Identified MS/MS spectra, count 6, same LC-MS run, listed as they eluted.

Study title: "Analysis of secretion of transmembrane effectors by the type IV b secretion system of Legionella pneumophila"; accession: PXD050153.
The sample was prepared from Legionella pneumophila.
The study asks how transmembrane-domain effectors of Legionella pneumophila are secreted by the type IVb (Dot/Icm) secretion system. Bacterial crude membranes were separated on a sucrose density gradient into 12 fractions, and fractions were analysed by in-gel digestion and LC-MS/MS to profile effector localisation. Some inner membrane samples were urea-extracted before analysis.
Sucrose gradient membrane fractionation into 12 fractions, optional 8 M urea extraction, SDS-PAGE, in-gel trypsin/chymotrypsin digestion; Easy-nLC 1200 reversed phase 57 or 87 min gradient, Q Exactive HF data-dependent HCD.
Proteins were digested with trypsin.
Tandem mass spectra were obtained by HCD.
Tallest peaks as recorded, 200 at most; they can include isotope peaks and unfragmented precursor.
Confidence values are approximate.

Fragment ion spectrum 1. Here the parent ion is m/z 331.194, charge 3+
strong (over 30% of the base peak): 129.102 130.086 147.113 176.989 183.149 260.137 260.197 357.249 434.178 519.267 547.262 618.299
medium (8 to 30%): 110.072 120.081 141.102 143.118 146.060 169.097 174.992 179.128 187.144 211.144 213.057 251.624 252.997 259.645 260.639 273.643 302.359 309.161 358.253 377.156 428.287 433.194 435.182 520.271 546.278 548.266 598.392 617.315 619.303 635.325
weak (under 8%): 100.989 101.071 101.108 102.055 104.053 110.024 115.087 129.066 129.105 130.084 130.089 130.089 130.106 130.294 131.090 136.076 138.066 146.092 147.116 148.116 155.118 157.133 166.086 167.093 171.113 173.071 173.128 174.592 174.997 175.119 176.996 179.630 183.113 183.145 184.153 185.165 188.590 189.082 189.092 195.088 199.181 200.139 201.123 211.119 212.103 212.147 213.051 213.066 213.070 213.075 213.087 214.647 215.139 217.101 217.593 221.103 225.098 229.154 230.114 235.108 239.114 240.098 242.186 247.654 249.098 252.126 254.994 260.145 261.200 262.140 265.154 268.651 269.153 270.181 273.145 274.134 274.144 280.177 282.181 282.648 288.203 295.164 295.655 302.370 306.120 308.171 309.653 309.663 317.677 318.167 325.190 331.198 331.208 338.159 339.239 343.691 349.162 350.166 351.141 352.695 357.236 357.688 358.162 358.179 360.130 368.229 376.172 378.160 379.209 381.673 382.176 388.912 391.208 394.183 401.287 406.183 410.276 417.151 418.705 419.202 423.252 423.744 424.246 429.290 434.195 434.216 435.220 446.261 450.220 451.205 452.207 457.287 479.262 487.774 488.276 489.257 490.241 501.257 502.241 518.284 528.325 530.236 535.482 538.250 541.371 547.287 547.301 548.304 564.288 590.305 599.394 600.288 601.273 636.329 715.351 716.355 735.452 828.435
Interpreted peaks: 101.071 (a1+), 101.108 (Imm-K), 110.072 (Imm-H), 129.102 (y1-H2O+), 130.086 (y1-NH3+), 141.102 (int AP-CO), 143.118 (int GL-CO), 147.113 (y1+), 148.116 (y1+ iso1), 167.093 (int HG-CO), 169.097 (int AP), 171.113 (int GL), 179.128 (y3++), 179.630 (y3++ iso1), 183.149 (int PL-CO), 184.153 (int PL-CO iso1), 188.590 (b3-H2O++), 189.082 (b3-NH3++), 189.092 (b3-H2O++ iso1), 195.088 (int HG), 211.144 (int PL), 212.147 (int PL iso1), 214.647 (y4++), 217.101 (b4-H2O++), 217.593 (b4-NH3++), 239.114 (b2-H2O+), 240.098 (b2-NH3+), 242.186 (y2-H2O+), 260.197 (y2+), 261.200 (y2+ iso1), 273.643 (b5-H2O++), 274.134 (b5-NH3++), 274.144 (b5-H2O++ iso1), 282.181 (int LAP), 282.648 (b5++), 308.171 (int HGL), 309.161 (b6-H2O++), 309.653 (b6-NH3++), 309.663 (b6-H2O++ iso1), 318.167 (b6++), 325.190 (precursor-H2O+++), 339.239 (y3-H2O+), 357.249 (y3+), 357.688 (b7-H2O++), 358.179 (b7-NH3++), 368.229 (y7++), 376.172 (b3-H2O+), 377.156 (b3-NH3+), 378.160 (b3-NH3+ iso1), 379.209 (int HGLA), 394.183 (b3+), 410.276 (y4-H2O+), 423.744 (y8-NH3++), 424.246 (y8-NH3++ iso1), 428.287 (y4+), 429.290 (y4+ iso1), 433.194 (b4-H2O+), 434.178 (b4-NH3+), 434.195 (b4-H2O+ iso1), 435.182 (b4-NH3+ iso1), 451.205 (b4+), 452.207 (b4+ iso1), 541.371 (y5+), 546.278 (b5-H2O+), 547.262 (b5-NH3+), 547.287 (b5-H2O+ iso1), 548.266 (b5-NH3+ iso1), 564.288 (b5+), 598.392 (y6+), 599.394 (y6+ iso1), 617.315 (b6-H2O+), 618.299 (b6-NH3+), 619.303 (b6-NH3+ iso1), 635.325 (b6+), 636.329 (b6+ iso1), 715.351 (b7-NH3+), 735.452 (y7+), 828.435 (b8-NH3+)
Putative IDs:
#1 QQHGLAPLK	99%
Intensity explained: 67%
Precursor neutral mass: 990.560 Da

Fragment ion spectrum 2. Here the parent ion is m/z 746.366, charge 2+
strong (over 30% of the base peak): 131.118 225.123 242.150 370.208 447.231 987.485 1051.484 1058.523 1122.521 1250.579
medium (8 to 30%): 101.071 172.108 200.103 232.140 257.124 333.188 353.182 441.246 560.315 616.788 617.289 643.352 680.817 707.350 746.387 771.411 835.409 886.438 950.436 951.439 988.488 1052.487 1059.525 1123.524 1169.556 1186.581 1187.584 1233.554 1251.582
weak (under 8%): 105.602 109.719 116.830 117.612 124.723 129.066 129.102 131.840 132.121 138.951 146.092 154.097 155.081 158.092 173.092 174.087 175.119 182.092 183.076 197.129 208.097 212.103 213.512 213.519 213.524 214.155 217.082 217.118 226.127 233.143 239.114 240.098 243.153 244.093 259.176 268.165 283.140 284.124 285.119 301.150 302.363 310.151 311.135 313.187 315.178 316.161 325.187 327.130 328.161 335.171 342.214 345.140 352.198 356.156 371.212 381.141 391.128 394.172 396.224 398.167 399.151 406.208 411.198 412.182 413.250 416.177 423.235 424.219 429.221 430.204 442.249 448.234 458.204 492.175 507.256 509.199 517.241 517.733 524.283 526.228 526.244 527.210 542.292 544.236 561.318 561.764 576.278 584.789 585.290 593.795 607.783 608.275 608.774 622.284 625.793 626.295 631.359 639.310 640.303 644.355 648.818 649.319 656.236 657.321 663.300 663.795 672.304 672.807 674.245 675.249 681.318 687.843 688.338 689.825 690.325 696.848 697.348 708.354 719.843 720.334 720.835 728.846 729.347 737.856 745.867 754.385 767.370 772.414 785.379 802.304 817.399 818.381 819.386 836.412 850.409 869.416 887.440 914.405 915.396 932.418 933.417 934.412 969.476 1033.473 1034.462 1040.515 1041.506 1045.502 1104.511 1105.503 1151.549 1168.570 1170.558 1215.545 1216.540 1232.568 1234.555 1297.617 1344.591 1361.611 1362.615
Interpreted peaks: 101.071 (Imm-Q), 155.081 (int AT-H2O), 158.092 (y1-NH3+), 172.108 (int QA-CO), 173.092 (int AT), 175.119 (y1+), 200.103 (int QA), 214.155 (a2+), 217.082 (int TD), 225.123 (b2-NH3+), 226.127 (b2-NH3+ iso1), 232.140 (y2+), 233.143 (y2+ iso1), 242.150 (b2+), 243.153 (b2+ iso1), 244.093 (int DQ), 257.124 (int QQ), 283.140 (int QAT-H2O), 301.150 (int QAT), 315.178 (y3-H2O+), 316.161 (y3-NH3+), 327.130 (int TDQ-H2O), 328.161 (int QQA), 333.188 (y3+), 342.214 (a3+), 345.140 (int TDQ), 352.198 (b3-H2O+), 353.182 (b3-NH3+), 370.208 (b3+), 371.212 (b3+ iso1), 391.128 (int DQM[Oxidation]), 413.250 (a4+), 416.177 (int QATD), 423.235 (b4-H2O+), 424.219 (b4-NH3+), 429.221 (y4-H2O+), 430.204 (y4-NH3+), 441.246 (b4+), 442.249 (b4+ iso1), 447.231 (y4+), 448.234 (y4+ iso1), 492.175 (int TDQM[Oxidation]), 517.241 (y9-H2O++), 517.733 (y9-NH3++), 524.283 (b5-H2O+), 526.244 (y9++), 542.292 (b5+), 560.315 (y5+), 561.318 (y5+ iso1), 561.764 (y10++), 593.795 (y11-CH4SO++), 616.788 (y11-H2O++), 617.289 (y11-H2O++ iso1), 625.793 (y11++), 626.295 (y11++ iso1), 639.310 (b6-H2O+), 643.352 (y6-CH4SO+), 644.355 (y6-CH4SO+ iso1), 657.321 (b6+), 680.817 (y12-H2O++), 681.318 (y12-H2O++ iso1), 689.825 (y12++), 690.325 (y12++ iso1), 707.350 (y6+), 708.354 (y6+ iso1), 737.856 (precursor-NH3++), 767.370 (b7-H2O+), 771.411 (y7-CH4SO+), 772.414 (y7-CH4SO+ iso1), 785.379 (b7+), 817.399 (y7-H2O+), 818.381 (y7-NH3+), 819.386 (y7-NH3+ iso1), 835.409 (y7+), 836.412 (y7+ iso1), 886.438 (y8-CH4SO+), 887.440 (y8-CH4SO+ iso1), 914.405 (b8-H2O+), 915.396 (b8-NH3+), 932.418 (b8+), 933.417 (b8+ iso1), 934.412 (b8+ iso2), 950.436 (y8+), 951.439 (y8+ iso1), 987.485 (y9-CH4SO+), 988.488 (y9-CH4SO+ iso1), 1033.473 (y9-H2O+), 1034.462 (y9-NH3+), 1045.502 (b9+), 1051.484 (y9+), 1052.487 (y9+ iso1), 1058.523 (y10-CH4SO+), 1059.525 (y10-CH4SO+ iso1), 1104.511 (y10-H2O+), 1122.521 (y10+), 1123.524 (y10+ iso1), 1186.581 (y11-CH4SO+), 1187.584 (y11-CH4SO+ iso1), 1232.568 (y11-H2O+), 1233.554 (y11-NH3+), 1234.555 (y11-NH3+ iso1), 1250.579 (y11+), 1251.582 (y11+ iso1), 1361.611 (y12-NH3+), 1362.615 (y12-NH3+ iso1)
Putative IDs:
#1 LQQATDQM[Oxidation]INTGR	99%
Intensity explained: 77%
Precursor neutral mass: 1490.717 Da

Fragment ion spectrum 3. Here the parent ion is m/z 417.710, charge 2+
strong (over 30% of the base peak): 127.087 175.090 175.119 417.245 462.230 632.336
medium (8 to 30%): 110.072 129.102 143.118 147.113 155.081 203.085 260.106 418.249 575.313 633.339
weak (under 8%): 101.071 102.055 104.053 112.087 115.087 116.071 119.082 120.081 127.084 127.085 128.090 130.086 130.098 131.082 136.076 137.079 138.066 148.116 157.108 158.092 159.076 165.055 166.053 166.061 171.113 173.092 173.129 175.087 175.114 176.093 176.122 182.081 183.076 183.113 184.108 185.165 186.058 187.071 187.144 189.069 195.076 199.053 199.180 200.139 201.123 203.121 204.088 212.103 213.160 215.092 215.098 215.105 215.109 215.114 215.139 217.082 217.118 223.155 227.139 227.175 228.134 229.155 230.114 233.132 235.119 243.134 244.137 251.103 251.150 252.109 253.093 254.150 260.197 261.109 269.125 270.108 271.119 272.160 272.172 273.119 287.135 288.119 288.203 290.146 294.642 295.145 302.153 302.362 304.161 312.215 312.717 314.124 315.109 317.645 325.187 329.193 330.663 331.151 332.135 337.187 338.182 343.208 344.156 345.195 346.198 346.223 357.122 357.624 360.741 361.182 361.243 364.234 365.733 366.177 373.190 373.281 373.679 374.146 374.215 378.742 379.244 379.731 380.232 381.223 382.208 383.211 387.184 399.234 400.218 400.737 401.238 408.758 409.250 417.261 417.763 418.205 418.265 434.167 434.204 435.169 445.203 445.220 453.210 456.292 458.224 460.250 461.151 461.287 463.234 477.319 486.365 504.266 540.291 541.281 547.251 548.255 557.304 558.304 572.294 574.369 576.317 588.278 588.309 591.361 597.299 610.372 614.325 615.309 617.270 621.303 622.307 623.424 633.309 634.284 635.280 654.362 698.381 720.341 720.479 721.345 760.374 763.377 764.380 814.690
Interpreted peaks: 104.053 (Imm-M), 112.087 (Imm-R-NH3), 143.118 (int GI-CO), 155.081 (int TA-H2O), 157.108 (y1-H2O+), 158.092 (y1-NH3+), 159.076 (int AD-CO), 171.113 (int GI), 173.092 (int TA), 175.090 (a2+), 175.119 (y1+), 176.093 (a2+ iso1), 176.122 (y1+ iso1), 187.071 (int AD), 187.144 (int IT-CO), 189.069 (int MG), 203.085 (b2+), 204.088 (b2+ iso1), 215.139 (int IT), 254.150 (int GIT-H2O), 260.106 (b3+), 261.109 (b3+ iso1), 270.108 (int TAD-H2O), 272.160 (int GIT), 273.119 (y2-NH3+), 288.119 (int TAD), 290.146 (y2+), 302.153 (int MGI), 344.156 (y3-NH3+), 345.195 (a4+), 346.198 (a4+ iso1), 361.182 (y3+), 373.190 (b4+), 373.679 (y7-NH3++), 445.203 (y4-NH3+), 462.230 (y4+), 463.234 (y4+ iso1), 557.304 (y5-H2O+), 575.313 (y5+), 576.317 (y5+ iso1), 614.325 (y6-H2O+), 615.309 (y6-NH3+), 632.336 (y6+), 633.339 (y6+ iso1), 763.377 (y7+), 764.380 (y7+ iso1)
Putative IDs:
#1 AMGITADR	99%
Intensity explained: 46%
Precursor neutral mass: 833.405 Da

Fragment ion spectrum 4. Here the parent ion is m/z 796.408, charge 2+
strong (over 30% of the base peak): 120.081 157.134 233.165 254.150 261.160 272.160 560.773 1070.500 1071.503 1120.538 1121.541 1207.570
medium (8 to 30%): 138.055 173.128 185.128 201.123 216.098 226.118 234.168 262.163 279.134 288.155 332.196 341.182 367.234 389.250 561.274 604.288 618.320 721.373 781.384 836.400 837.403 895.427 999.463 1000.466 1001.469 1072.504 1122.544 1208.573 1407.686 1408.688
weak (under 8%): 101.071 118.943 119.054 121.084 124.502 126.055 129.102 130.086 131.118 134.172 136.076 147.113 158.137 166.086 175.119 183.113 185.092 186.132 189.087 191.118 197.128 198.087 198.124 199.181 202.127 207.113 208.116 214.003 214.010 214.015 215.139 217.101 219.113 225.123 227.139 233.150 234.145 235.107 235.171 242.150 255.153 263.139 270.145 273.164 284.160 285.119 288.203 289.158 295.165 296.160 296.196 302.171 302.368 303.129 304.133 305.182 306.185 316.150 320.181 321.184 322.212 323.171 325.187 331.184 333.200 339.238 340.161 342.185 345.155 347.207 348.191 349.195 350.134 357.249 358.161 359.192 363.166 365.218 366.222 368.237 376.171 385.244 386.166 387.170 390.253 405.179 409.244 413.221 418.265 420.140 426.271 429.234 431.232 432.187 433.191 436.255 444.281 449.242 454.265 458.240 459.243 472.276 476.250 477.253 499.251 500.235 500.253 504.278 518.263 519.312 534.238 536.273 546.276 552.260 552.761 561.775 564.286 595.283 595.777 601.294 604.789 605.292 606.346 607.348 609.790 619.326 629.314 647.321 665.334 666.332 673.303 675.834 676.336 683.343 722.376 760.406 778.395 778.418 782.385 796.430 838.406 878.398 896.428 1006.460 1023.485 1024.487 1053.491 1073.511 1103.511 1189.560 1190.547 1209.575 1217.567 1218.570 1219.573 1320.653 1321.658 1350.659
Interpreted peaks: 101.071 (Imm-Q), 136.076 (Imm-Y), 157.134 (a2+), 158.137 (a2+ iso1), 173.128 (int IS-CO), 175.119 (y1+), 183.113 (int IS-H2O), 185.092 (int SP), 185.128 (b2+), 186.132 (b2+ iso1), 197.128 (int TL-H2O), 198.124 (int PQ-CO), 201.123 (int IS), 202.127 (int IS iso1), 215.139 (int TL), 226.118 (int PQ), 254.150 (b3-H2O+), 255.153 (b3-H2O+ iso1), 270.145 (int SIS-H2O), 272.160 (b3+), 273.164 (b3+ iso1), 288.155 (int SIS), 288.203 (y2+), 289.158 (int SIS iso1), 340.161 (int PQN), 357.249 (a4+), 367.234 (b4-H2O+), 368.237 (b4-H2O+ iso1), 385.244 (b4+), 389.250 (y3+), 390.253 (y3+ iso1), 444.281 (a5+), 454.265 (b5-H2O+), 472.276 (b5+), 504.278 (y4+), 552.260 (y9-NH3++), 552.761 (y9-NH3++ iso1), 560.773 (y9++), 561.274 (y9++ iso1), 561.775 (y9++ iso2), 595.283 (y10-H2O++), 595.777 (y10-NH3++), 601.294 (y5-NH3+), 604.288 (y10++), 604.789 (y10++ iso1), 605.292 (y10++ iso2), 618.320 (y5+), 619.326 (y5+ iso1), 781.384 (y6+), 782.385 (y6+ iso1), 878.398 (y7-NH3+), 895.427 (y7+), 896.428 (y7+ iso1), 1006.460 (y8-NH3+), 1023.485 (y8+), 1024.487 (y8+ iso1), 1071.503 (b10-NH3+), 1072.504 (b10-NH3+ iso1), 1073.511 (b10-NH3+ iso2), 1103.511 (y9-NH3+), 1120.538 (y9+), 1121.541 (y9+ iso1), 1122.544 (y9+ iso2), 1189.560 (y10-H2O+), 1190.547 (y10-NH3+), 1207.570 (y10+), 1208.573 (y10+ iso1), 1209.575 (y10+ iso2), 1320.653 (y11+), 1321.658 (y11+ iso1), 1407.686 (y12+), 1408.688 (y12+ iso1)
Putative IDs:
#1 AISISPQNYNDTLR	99%
Intensity explained: 50%
Precursor neutral mass: 1590.801 Da

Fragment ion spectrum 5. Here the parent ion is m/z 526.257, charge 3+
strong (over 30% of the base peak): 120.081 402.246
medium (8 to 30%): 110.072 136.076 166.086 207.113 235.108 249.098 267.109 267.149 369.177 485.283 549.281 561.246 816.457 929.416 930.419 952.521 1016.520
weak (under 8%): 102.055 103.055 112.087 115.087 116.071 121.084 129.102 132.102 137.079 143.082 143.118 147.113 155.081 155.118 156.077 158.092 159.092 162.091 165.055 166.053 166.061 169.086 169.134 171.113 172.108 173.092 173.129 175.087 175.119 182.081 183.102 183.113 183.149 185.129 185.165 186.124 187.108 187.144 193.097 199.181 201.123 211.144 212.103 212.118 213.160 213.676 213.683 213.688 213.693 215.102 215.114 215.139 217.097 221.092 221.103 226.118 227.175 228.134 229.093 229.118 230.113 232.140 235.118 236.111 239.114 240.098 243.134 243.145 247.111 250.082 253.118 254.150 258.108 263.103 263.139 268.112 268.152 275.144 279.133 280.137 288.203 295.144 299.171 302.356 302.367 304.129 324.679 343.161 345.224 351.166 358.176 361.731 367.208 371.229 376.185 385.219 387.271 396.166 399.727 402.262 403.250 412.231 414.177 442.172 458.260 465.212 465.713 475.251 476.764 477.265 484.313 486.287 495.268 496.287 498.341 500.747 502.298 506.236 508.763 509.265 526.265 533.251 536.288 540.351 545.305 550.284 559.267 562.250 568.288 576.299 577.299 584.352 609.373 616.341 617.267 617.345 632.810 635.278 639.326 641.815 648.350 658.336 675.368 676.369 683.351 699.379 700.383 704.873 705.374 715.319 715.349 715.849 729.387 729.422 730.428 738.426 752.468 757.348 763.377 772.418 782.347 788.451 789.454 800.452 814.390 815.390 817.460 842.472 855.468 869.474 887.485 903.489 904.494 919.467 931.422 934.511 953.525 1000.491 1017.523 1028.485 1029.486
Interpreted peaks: 102.055 (Imm-E), 110.072 (Imm-H), 112.087 (Imm-R-NH3), 120.081 (Imm-F), 121.084 (Imm-F iso1), 143.118 (int GL-CO), 155.081 (int PG), 158.092 (y1-NH3+), 171.113 (int GL), 175.119 (y1+), 187.108 (int VD-CO), 215.102 (int VD), 215.114 (y2-NH3+), 228.134 (int GLG), 232.140 (y2+), 235.118 (int HP), 239.114 (int EH-CO), 243.145 (y5-CH4SO++), 247.111 (int VM[Oxidation]), 249.098 (int EH-H2O), 254.150 (int PGV), 267.109 (int EH), 267.149 (a2+), 268.112 (int EH iso1), 268.152 (a2+ iso1), 275.144 (y5++), 295.144 (b2+), 324.679 (y6++), 345.224 (y3+), 369.177 (int PGVD), 385.219 (y4-NH3+), 396.166 (int FEH-H2O), 402.246 (y4+), 403.250 (y4+ iso1), 414.177 (int FEH), 465.212 (b8++), 465.713 (b8++ iso1), 476.764 (y10-CH4SO++), 477.265 (y10-CH4SO++ iso1), 485.283 (y5-CH4SO+), 486.287 (y5-CH4SO+ iso1), 508.763 (y10++), 509.265 (y10++ iso1), 533.251 (a4+), 549.281 (y5+), 550.284 (y5+ iso1), 561.246 (b4+), 562.250 (b4+ iso1), 568.288 (y11-H2O++), 584.352 (y6-CH4SO+), 632.810 (y12-H2O++), 641.815 (y12++), 648.350 (y6+), 683.351 (y13-CH4SO++), 699.379 (y7-CH4SO+), 700.383 (y7-CH4SO+ iso1), 715.319 (b6+), 715.349 (y13++), 715.849 (y13++ iso1), 763.377 (y7+), 814.390 (b7+), 815.390 (b7+ iso1), 855.468 (y9-CH4SO+), 919.467 (y9+), 929.416 (b8+), 930.419 (b8+ iso1), 931.422 (b8+ iso2), 952.521 (y10-CH4SO+), 953.525 (y10-CH4SO+ iso1), 1000.491 (a9+), 1016.520 (y10+), 1017.523 (y10+ iso1), 1028.485 (b9+), 1029.486 (b9+ iso1)
Putative IDs:
#1 FFEHPGVDVM[Oxidation]GLGR	99%
Intensity explained: 59%
Precursor neutral mass: 1575.749 Da

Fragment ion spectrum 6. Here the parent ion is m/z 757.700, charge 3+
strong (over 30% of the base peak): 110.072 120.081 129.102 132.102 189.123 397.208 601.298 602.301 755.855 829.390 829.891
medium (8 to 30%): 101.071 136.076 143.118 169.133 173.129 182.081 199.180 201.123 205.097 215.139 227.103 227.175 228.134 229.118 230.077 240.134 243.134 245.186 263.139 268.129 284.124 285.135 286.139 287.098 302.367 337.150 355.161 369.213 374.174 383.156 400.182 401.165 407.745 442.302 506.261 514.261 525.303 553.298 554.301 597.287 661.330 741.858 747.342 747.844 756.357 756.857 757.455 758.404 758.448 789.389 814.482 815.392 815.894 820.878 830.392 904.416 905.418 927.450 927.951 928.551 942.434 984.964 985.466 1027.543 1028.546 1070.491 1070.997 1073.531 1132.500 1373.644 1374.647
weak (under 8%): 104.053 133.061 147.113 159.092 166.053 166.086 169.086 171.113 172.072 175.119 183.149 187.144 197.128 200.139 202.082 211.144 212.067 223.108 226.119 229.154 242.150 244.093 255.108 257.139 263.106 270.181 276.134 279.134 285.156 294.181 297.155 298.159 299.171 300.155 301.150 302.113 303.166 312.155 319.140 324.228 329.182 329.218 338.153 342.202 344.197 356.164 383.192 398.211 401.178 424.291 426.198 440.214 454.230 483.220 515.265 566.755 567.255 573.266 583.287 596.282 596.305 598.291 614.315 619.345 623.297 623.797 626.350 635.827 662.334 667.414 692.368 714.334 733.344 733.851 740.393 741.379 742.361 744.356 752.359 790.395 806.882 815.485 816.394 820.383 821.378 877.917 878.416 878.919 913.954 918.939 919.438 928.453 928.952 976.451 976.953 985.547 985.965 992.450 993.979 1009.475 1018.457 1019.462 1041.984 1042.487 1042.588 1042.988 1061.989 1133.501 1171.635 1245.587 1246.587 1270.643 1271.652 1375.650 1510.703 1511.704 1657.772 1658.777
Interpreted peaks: 101.071 (Imm-Q), 110.072 (Imm-H), 120.081 (Imm-F), 132.102 (y1+), 171.113 (y2-H2O+), 189.123 (y2+), 255.108 (b2-NH3+), 285.156 (y3-H2O+), 286.139 (y3-NH3+), 287.098 (int DNG), 303.166 (y3+), 312.155 (int PVD), 344.197 (int FPV), 400.182 (y4-H2O+), 401.165 (y4-NH3+), 401.178 (b3+), 426.198 (int PVDN), 483.220 (int PVDNG), 514.261 (b4+), 515.265 (b4+ iso1), 566.755 (b9++), 567.255 (b9++ iso1), 596.305 (y6-H2O+), 597.287 (y6-NH3+), 598.291 (y6-NH3+ iso1), 614.315 (y6+), 623.297 (b10++), 623.797 (b10++ iso1), 661.330 (b5+), 662.334 (b5+ iso1), 733.344 (y13-NH3++), 733.851 (y13-NH3++ iso1), 741.858 (y13++), 742.361 (y13++ iso1), 744.356 (y7-NH3+), 747.342 (b12-NH3++), 747.844 (b12-NH3++ iso1), 755.855 (b12++), 756.357 (b12++ iso1), 756.857 (b12++ iso2), 789.389 (b6+), 790.395 (b6+ iso1), 820.383 (b13-H2O++), 820.878 (b13-NH3++), 821.378 (b13-NH3++ iso1), 829.390 (b13++), 829.891 (b13++ iso1), 830.392 (b13++ iso2), 877.917 (b14++), 878.416 (b14++ iso1), 878.919 (b14++ iso2), 904.416 (b7+), 905.418 (b7+ iso1), 918.939 (b15-NH3++), 919.438 (b15-NH3++ iso1), 927.450 (b15++), 927.951 (b15++ iso1), 928.453 (b15++ iso2), 928.952 (b15++ iso3), 976.451 (b16-NH3++), 976.953 (b16-NH3++ iso1), 984.964 (b16++), 985.466 (b16++ iso1), 985.965 (b16++ iso2), 1009.475 (y9-NH3+), 1018.457 (b8+), 1019.462 (b8+ iso1), 1041.984 (b17++), 1042.487 (b17++ iso1), 1042.988 (b17++ iso2), 1061.989 (b18-NH3++), 1070.491 (b18++), 1070.997 (b18++ iso1), 1132.500 (b9+), 1133.501 (b9+ iso1), 1245.587 (b10+), 1246.587 (b10+ iso1), 1373.644 (b11+), 1374.647 (b11+ iso1), 1375.650 (b11+ iso2), 1510.703 (b12+), 1511.704 (b12+ iso1), 1657.772 (b13+), 1658.777 (b13+ iso1)
Putative IDs:
#1 DRELFQDNNLQHFPVDNGL	99%
Intensity explained: 45%
Precursor neutral mass: 2270.078 Da